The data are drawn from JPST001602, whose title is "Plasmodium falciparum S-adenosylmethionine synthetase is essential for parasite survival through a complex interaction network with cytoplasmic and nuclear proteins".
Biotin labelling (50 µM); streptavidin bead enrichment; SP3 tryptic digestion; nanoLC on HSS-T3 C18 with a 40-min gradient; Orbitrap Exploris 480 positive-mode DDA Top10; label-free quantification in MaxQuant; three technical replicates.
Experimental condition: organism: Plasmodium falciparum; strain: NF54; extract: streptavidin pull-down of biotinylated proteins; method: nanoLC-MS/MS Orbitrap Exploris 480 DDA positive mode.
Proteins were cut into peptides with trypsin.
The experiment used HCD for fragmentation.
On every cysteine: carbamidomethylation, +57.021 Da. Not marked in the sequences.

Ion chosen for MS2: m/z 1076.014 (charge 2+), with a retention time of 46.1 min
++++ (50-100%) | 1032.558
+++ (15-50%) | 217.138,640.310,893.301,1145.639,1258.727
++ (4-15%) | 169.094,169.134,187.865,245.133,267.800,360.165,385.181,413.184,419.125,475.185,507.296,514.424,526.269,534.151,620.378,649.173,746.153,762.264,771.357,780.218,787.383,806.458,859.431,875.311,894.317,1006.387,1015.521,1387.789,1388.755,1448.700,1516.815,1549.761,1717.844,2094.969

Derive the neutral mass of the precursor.
2150.013 Da [(m/z − 1.00728) × 2].

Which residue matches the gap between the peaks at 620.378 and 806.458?
Subtraction gives 186.080, which matches the residue mass of tryptophan (W) (186.079).

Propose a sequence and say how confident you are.
  IMDDCEEIIPEWLNFVK (confidence 99%)

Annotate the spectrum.
507.296 is y4, 620.378 is y5, 806.458 is y6, 1032.558 is y8, 1145.639 is y9, 1258.727 is y10, 1516.815 is y12, 245.133 is b2, 360.165 is b3, 475.185 is b4, 893.301 is b7, 1006.387 is b8, 1015.521 is y8-NH3, 217.138 is a2, 413.184 is internal-PEW, 419.125 is internal-CEE, 526.269 is internal-IPEW, 534.151 is internal-DCEE, 640.310 is internal-PEWLN, 787.383 is internal-PEWLNF

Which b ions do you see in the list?
b2, b3, b4, b7 and b8.

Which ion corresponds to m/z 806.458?
mz=806.458; ion=y6; description=the last 6 residues (WLNFVK), charge 1+

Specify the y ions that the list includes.
y4, y5, y6, y8, y9, y10 and y12.

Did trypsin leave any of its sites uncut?
Count: 0.